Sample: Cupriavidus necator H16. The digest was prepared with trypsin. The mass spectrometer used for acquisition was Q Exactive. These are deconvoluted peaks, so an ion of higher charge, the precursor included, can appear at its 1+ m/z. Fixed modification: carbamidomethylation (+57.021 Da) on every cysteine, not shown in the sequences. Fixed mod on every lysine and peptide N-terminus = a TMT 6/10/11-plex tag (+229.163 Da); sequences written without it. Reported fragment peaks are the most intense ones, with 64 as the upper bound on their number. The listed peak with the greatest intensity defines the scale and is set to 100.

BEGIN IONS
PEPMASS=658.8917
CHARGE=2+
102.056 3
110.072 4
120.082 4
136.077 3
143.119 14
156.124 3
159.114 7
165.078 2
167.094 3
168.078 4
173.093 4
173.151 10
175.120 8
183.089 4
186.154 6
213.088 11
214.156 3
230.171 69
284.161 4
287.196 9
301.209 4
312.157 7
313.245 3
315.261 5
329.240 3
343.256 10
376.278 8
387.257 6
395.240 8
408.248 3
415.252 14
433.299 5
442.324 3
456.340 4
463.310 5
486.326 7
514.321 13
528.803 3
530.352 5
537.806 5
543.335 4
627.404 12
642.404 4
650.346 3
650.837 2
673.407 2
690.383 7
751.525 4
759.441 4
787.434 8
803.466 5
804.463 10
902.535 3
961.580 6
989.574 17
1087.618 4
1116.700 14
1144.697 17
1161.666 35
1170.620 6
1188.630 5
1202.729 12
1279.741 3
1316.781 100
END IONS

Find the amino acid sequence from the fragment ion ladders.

The precursor appears at m/z 658.8917 with charge 2+; its neutral mass is 1315.769 Da.

Here is the y series, read from the C-terminus and starting from water plus a proton (19.018):
y2 173.093: +154.075 = a mass that would fit G + P
y3 530.352: +357.259 = K(+229.16)
y4 690.383: +160.031 = C(+57.02)
y5 803.466: +113.083 = L/I
y6 902.535: +99.069 = V
Delta (MH+ - last y): 414.24 = a mass that would fit A + N, or G + Q, after taking off the terminal +229.16

b ions, from the N-terminus, starting at a proton (1.007):
b1 287.196: +286.189 = G with the terminal +229.16
b2 415.252: +128.056 = Q
b3 514.321: +99.069 = V
b4 627.404: +113.083 = L/I
b5 787.434: +160.030 = C(+57.02)
b6 1144.697: +357.263 = K(+229.16)
From the final b ion to the whole peptide (MH+ minus water): 154.07 = a mass that would fit G + P

From these steps alone: GQVLCK[154.075 Da]. Leu and Ile weigh the same, so both are written L.

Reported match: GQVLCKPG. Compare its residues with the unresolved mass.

PG accounts for the 154.075 gap (calc. 154.074).
Whole peptide: calculated 1315.769 Da, measured 1315.769.

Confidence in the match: 0.99
Fragment ions: 173.093 (y2 +PG); 530.352 (y3 +K); 690.383 (y4 +C); 803.466 (y5 +L); 902.535 (y6 +V); 287.196 (b1 +G); 415.252 (b2 +Q); 514.321 (b3 +V); 627.404 (b4 +L); 787.434 (b5 +C); 1144.697 (b6 +K); 387.257 (a2); 486.326 (a3); 759.441 (a5); 1116.700 (a6); 1316.781 (parent); 230.171 (whole tag)